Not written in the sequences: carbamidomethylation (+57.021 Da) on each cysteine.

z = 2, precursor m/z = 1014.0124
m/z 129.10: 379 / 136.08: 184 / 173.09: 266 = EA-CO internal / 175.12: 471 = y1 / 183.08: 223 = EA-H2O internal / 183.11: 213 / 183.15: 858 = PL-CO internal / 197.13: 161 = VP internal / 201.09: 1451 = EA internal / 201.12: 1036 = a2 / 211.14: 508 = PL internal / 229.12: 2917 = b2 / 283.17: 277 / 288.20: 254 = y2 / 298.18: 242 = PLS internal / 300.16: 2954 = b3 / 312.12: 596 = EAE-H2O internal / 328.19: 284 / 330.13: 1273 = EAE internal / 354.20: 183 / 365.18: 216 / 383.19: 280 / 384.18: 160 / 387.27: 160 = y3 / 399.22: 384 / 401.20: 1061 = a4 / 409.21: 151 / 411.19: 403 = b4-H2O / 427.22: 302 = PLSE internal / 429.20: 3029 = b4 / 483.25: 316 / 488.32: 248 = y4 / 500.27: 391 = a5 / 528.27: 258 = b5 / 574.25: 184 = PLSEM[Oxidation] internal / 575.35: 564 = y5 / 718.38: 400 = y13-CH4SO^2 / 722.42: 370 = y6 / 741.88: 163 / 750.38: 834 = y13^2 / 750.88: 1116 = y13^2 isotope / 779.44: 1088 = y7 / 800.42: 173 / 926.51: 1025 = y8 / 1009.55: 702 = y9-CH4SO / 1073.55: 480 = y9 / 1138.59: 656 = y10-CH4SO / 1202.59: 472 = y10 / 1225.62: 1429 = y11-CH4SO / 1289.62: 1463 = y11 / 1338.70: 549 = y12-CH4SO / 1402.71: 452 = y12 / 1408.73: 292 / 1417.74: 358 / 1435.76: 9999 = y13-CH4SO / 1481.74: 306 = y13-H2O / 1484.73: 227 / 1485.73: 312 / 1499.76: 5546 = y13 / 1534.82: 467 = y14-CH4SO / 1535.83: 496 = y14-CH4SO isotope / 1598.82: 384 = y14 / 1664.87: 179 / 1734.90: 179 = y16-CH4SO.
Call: VEAEVPLSEM[Oxidation]FGFSTVLR
Assignment confidence: 0.99
Modifications: oxidation on M10 | Theoretical neutral mass: 2026.0081 Da | Mass error: +1.0 ppm | Neutral mass: 2026.010 Da | Residues whose order the peaks leave open: V1-E2

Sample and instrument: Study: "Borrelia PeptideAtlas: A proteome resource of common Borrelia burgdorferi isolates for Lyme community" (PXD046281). Sample source (organism): Borreliella burgdorferi. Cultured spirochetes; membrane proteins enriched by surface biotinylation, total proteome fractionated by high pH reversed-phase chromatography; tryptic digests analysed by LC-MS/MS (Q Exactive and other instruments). Experimental condition: run type: fraction series; strain: B31-5A4; extract: total proteome, high pH reversed-phase fractionation; fraction: fraction 6.